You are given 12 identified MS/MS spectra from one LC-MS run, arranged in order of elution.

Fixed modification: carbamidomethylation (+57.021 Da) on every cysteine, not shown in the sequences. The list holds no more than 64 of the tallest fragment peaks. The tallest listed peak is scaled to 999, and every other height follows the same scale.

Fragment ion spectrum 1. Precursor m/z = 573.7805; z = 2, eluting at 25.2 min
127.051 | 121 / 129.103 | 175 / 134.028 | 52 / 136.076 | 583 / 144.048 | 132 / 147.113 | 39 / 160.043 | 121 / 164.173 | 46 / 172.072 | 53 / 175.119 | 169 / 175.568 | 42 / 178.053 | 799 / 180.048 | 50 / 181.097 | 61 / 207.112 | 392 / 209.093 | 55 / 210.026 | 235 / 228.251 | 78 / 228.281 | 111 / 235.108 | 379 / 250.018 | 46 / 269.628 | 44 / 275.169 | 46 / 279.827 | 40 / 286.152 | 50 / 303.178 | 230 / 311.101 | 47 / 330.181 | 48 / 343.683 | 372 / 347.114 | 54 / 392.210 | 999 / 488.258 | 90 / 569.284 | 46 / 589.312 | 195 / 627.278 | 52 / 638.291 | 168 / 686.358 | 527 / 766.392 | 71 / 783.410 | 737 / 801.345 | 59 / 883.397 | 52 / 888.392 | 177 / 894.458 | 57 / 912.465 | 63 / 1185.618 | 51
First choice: YAEPPTGQQR
Certainty: 99%
Fragment assignments:
Y immonium: 136.076
y1: 175.119
a2: 207.112
b2: 235.108
y2-17: 286.152
y2: 303.178
y6^2: 343.683
y7^2: 392.210
y4: 488.258
y5: 589.312
y6: 686.358
y7-17: 766.392
y7: 783.410

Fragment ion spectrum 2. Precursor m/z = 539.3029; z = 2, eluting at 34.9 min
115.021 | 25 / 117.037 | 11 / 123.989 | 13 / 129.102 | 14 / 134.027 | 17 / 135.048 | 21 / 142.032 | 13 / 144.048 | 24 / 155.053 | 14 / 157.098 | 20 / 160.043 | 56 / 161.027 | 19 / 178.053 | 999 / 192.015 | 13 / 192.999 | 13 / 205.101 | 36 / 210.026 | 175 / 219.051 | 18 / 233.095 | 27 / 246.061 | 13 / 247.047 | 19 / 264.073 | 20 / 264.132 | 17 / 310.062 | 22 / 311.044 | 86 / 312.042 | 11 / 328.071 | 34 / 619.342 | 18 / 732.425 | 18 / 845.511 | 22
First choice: TMLLGESAKK
Certainty: 90%
Fragment assignments:
y1-18: 129.102
a2: 205.101
b2: 233.095
y6: 619.342
y7: 732.425
y8: 845.511

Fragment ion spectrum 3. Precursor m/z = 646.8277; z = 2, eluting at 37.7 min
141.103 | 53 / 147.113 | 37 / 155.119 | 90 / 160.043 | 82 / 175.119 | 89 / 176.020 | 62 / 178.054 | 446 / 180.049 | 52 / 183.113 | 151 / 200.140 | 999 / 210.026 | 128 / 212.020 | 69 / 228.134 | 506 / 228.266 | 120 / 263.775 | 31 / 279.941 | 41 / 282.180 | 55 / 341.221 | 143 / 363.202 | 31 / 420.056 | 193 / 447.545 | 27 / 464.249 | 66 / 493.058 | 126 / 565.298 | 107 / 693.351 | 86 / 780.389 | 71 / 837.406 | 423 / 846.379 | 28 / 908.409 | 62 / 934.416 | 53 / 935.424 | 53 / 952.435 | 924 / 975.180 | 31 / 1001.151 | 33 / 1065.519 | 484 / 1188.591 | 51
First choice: NLIDGSQTTTSR
Certainty: 99%
Fragment assignments:
y1: 175.119
a2: 200.140
b2: 228.134
b3: 341.221
y3: 363.202
y4: 464.249
y5: 565.298
y6: 693.351
y7: 780.389
y8: 837.406
y9-18: 934.416
y9-17: 935.424
y9: 952.435
y10: 1065.519

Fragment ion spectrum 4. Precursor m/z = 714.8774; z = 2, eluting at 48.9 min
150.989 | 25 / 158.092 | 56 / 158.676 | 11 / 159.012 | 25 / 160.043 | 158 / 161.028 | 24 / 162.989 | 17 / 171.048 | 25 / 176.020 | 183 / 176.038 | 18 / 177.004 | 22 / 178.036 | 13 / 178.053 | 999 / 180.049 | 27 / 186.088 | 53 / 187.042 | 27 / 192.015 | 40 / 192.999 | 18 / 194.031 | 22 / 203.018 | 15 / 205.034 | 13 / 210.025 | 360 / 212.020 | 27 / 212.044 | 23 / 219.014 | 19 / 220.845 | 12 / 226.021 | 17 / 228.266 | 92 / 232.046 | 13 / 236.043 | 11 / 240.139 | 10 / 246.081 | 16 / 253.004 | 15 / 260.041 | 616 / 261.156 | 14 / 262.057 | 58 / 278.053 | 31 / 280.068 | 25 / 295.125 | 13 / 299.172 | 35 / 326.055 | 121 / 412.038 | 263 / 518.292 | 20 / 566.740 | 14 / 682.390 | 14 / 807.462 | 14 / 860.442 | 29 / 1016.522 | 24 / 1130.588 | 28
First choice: NAINGVNEVSAVNK
Certainty: 90%
Fragment assignments:
a2: 158.092
b2: 186.088
y2: 261.156
b3: 299.172
y5: 518.292
y8: 860.442
y10: 1016.522
y11: 1130.588

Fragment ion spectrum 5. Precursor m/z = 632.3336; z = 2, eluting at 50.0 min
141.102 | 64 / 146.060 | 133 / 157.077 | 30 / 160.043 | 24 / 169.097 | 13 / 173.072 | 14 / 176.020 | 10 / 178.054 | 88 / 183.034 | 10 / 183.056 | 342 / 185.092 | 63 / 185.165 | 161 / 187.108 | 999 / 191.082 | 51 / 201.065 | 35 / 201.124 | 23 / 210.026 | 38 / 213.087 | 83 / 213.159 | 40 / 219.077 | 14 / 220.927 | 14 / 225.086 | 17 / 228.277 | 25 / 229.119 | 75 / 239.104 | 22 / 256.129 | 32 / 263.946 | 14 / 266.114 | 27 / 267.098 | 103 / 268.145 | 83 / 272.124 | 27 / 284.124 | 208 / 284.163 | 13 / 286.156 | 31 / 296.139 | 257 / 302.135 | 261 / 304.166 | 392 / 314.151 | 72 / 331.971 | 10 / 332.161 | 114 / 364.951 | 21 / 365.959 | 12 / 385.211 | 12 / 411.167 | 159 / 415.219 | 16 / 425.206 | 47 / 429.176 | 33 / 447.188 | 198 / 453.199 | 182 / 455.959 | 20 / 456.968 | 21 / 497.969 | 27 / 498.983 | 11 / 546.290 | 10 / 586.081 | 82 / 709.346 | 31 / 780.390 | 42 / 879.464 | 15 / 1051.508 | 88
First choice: LVGDVAYQEAAK
Certainty: 90%
Fragment assignments:
a2: 185.165
y2-17: 201.124
b2: 213.159
b4: 385.211
y5: 546.290
y6: 709.346
y7: 780.390
y8: 879.464
y10: 1051.508

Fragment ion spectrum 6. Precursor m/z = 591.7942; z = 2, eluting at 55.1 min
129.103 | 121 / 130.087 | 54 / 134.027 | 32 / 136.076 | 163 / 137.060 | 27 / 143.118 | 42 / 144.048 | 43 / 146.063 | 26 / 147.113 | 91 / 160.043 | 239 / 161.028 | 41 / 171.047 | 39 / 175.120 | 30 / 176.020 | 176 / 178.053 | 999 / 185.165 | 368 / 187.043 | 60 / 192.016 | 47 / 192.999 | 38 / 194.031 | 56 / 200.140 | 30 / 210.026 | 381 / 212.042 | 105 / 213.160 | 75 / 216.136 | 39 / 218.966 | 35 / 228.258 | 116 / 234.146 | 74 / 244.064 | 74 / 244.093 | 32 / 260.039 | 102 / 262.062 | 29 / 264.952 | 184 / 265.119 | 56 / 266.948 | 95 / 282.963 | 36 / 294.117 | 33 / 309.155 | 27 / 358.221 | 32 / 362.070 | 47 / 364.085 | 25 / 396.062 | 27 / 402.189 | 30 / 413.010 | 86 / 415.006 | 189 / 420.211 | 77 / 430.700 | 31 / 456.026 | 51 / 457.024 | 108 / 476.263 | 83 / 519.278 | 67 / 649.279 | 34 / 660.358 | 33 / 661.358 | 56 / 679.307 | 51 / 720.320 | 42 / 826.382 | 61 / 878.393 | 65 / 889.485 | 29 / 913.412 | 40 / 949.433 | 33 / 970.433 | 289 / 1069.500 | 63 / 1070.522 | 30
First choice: IVGSFCVGSEK
Certainty: 95%
Fragment assignments:
y1-18: 129.103
y1-17: 130.087
y1: 147.113
a2: 185.165
b2: 213.160
y4: 420.211
y5: 519.278
y6: 679.307
y7: 826.382
y8: 913.412
y9: 970.433
y10: 1069.500

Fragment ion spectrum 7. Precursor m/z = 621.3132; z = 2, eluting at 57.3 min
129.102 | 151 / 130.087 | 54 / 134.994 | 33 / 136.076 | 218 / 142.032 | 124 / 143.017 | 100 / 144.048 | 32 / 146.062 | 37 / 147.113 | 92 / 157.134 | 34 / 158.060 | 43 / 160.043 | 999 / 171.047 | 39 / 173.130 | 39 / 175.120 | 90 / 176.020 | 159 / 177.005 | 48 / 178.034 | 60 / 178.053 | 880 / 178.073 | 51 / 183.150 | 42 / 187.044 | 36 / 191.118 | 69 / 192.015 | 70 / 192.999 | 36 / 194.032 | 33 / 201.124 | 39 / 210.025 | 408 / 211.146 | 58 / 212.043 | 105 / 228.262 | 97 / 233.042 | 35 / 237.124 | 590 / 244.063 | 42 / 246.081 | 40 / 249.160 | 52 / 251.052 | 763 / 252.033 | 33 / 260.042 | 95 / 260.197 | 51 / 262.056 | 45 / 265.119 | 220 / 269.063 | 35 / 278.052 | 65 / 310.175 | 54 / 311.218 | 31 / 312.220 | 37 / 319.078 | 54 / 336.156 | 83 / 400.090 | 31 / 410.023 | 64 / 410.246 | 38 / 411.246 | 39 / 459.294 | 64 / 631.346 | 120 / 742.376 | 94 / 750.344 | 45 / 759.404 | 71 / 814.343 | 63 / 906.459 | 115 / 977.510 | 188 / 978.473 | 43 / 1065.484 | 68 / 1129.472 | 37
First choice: TYAFQGDAQLK
Certainty: 99%
Fragment assignments:
y1-18: 129.102
y1-17: 130.087
Y immonium: 136.076
y1: 147.113
a2: 237.124
y2: 260.197
b2: 265.119
b3: 336.156
y4: 459.294
y6: 631.346
y7-17: 742.376
y7: 759.404
y8: 906.459
y9: 977.510

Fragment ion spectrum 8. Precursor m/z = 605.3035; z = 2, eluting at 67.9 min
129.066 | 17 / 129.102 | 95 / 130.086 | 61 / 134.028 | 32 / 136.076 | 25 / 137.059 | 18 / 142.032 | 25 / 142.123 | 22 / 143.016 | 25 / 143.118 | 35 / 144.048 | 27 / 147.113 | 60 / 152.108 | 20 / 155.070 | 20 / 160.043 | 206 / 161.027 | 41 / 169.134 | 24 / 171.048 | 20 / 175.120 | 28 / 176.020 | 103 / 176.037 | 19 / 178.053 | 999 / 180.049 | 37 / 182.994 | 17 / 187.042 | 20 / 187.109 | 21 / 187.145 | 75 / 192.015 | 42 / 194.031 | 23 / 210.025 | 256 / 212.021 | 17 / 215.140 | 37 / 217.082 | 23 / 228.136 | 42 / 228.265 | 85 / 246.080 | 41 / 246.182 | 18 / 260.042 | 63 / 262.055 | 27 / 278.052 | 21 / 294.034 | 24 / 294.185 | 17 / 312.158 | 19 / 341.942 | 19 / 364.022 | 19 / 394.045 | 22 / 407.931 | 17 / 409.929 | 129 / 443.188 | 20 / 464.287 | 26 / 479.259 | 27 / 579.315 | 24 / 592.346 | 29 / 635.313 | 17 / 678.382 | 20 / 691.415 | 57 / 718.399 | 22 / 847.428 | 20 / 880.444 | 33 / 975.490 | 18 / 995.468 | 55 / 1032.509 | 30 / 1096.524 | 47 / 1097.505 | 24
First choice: LTDSDVDAFVK
Certainty: 90%
Fragment assignments:
y1-18: 129.102
y1-17: 130.086
y1: 147.113
a2: 187.145
b2: 215.140
y2: 246.182
b3-18: 312.158
y4: 464.287
y5: 579.315
y6: 678.382
y8: 880.444
y9: 995.468
y10: 1096.524

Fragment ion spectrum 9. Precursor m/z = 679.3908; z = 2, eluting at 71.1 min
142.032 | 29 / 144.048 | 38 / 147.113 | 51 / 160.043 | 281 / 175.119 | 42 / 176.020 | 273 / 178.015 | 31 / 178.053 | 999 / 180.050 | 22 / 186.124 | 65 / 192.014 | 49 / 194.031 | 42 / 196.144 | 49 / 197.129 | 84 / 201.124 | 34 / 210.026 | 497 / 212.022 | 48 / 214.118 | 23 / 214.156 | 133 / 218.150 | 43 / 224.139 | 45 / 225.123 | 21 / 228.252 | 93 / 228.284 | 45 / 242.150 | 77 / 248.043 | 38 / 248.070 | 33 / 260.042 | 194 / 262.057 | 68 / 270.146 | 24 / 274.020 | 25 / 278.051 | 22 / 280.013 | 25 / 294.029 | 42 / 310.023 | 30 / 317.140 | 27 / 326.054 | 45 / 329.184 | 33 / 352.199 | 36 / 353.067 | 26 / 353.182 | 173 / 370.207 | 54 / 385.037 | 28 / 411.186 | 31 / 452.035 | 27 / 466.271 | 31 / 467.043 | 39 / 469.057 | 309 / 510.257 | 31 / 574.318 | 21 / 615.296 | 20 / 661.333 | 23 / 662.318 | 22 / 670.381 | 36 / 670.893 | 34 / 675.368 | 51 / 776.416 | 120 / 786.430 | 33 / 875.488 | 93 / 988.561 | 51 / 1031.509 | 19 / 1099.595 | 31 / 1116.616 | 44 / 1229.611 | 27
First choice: QLQLVTTNIEAK
Certainty: 99%
Fragment assignments:
y1: 147.113
y2-17: 201.124
a2: 214.156
y2: 218.150
b2-18: 224.139
b2-17: 225.123
b2: 242.150
y3-18: 329.184
b3-18: 352.199
b3-17: 353.182
b3: 370.207
b4-17: 466.271
y5: 574.318
parent-18^2: 670.381
y6: 675.368
y7: 776.416
y8: 875.488
y9: 988.561
y10-17: 1099.595
y10: 1116.616

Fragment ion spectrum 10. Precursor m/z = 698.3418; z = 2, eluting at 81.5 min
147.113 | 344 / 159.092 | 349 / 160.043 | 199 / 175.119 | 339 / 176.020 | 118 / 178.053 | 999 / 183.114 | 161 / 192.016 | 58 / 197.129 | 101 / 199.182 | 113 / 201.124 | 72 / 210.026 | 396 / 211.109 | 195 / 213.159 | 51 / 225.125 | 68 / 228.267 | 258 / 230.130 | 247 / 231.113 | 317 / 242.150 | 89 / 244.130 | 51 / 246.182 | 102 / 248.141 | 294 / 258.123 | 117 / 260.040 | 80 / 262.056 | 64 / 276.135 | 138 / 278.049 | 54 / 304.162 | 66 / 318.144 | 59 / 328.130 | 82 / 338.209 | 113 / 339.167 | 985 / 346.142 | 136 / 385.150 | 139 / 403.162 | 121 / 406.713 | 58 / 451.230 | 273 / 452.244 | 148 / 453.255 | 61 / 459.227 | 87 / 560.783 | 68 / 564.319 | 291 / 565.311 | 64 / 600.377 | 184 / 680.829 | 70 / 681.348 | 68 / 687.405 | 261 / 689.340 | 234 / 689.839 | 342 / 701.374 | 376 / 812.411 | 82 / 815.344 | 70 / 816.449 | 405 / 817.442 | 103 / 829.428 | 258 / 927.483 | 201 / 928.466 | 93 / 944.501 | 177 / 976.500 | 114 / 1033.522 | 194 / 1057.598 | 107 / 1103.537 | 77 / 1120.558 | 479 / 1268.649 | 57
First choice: QFSGFQHLFER
Certainty: 99%
Fragment assignments:
y1: 175.119
a2: 248.141
b2-18: 258.123
b2: 276.135
y2: 304.162
b3-17: 346.142
b4-17: 403.162
y6-17^2: 406.713
y3: 451.230
y9^2: 560.783
y4: 564.319
parent-18^2: 689.340
parent-17^2: 689.839
y5: 701.374
y6-17: 812.411
b7-17: 815.344
y6: 829.428
y7: 976.500
y8: 1033.522
y9-17: 1103.537
y9: 1120.558

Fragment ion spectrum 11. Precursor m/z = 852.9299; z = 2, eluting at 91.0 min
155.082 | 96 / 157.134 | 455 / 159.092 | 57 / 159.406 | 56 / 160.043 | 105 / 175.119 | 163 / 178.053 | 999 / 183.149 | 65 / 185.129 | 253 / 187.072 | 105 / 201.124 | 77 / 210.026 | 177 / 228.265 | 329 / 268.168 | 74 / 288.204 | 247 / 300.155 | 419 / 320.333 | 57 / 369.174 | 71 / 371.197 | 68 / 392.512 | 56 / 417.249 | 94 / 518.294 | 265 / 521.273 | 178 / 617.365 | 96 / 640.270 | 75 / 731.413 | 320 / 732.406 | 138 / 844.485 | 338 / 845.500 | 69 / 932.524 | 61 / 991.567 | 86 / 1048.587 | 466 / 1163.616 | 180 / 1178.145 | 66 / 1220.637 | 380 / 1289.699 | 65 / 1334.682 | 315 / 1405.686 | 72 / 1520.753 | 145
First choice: AIDANGDGFINVTELR
Certainty: 99%
Fragment assignments:
a2: 157.134
y1: 175.119
b2: 185.129
int. DA: 187.072
int. VT: 201.124
y2: 288.204
b3: 300.155
b4: 371.197
y3: 417.249
y4: 518.294
y5: 617.365
b7-17: 640.270
y6: 731.413
y7: 844.485
y8: 991.567
y9: 1048.587
y10: 1163.616
y11: 1220.637
y12: 1334.682
y13: 1405.686
y14: 1520.753

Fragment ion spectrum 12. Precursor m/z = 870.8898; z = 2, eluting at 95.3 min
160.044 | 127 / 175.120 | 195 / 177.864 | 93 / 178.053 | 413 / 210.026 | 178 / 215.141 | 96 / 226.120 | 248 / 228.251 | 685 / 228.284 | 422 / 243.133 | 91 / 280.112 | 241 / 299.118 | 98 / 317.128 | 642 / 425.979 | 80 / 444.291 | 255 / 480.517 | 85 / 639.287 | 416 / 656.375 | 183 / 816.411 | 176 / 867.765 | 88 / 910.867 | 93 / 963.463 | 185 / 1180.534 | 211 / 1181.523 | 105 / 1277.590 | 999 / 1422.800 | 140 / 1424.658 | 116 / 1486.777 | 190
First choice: GVCFPGCFCPDGLVR
Certainty: 99%
Fragment assignments:
y1: 175.120
b3-18: 299.118
b3: 317.128
y4: 444.291
y11^2: 639.287
y6: 656.375
y7: 816.411
y8: 963.463
y10: 1180.534
y11: 1277.590
y12: 1424.658

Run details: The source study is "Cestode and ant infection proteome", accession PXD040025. Sample origin: Temnothorax nylanderi. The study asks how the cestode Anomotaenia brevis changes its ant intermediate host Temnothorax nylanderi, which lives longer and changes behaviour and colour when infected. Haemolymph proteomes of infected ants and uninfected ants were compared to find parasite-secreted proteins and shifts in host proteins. Haemolymph in ammonium bicarbonate, reduced (DTT), alkylated (iodoacetamide), LysC/trypsin digested, C18 StageTip; nanoLC 50 cm C18, 90 min gradient, Orbitrap Exploris 480 Top20 DDA with HCD. Digest: trypsin. Ion dissociation was performed by HCD.